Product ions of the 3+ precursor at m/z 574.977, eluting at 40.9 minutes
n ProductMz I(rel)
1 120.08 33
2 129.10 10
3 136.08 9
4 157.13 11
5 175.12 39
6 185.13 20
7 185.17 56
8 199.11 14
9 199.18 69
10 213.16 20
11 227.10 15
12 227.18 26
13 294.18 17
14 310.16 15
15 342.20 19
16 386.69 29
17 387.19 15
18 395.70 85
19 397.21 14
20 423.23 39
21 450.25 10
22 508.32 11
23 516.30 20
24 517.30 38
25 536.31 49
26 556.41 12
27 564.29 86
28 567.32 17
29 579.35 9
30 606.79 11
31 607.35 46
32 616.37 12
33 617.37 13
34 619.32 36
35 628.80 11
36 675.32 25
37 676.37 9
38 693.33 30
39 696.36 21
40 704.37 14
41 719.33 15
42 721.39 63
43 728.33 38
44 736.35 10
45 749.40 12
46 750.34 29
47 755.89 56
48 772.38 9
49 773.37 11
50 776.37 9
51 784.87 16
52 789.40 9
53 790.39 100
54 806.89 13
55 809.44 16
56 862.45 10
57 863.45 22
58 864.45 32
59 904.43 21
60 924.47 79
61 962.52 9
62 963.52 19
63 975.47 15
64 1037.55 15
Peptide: LVPPVELANPENQFR, 99%
Molecular formula: C78H123N21O23; Theoretical neutral mass: 1721.9101 Da; Share of listed intensity explained: 50%; Protein: Guanine nucleotide-binding protein G(s) subunit alpha isoforms short (GNAS, P63092); Species: Homo sapiens; Neutral mass: 1721.909 Da
Annotation: 120.08: imm(F), 175.12: y(1), 185.17: a(2), 213.16: b(2), 294.18: internal VPP, 342.20: internal VEL, 386.69: y(6)-H2O++, 387.19: y(6)-NH3++, 395.70: y(6)++, 423.23: internal PPVE, 450.25: y(3), 536.31: internal PPVEL, 564.29: y(4), 607.35: internal PPVELA, 617.37: b(6)-H2O, 675.32: y(5)-H2O, 693.33: y(5), 755.89: y(13)++, 772.38: y(6)-H2O, 773.37: y(6)-NH3, 790.39: y(6), 904.43: y(7), 975.47: y(8)

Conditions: The sample comes from Homo sapiens. The peptide ions were fragmented by HCD.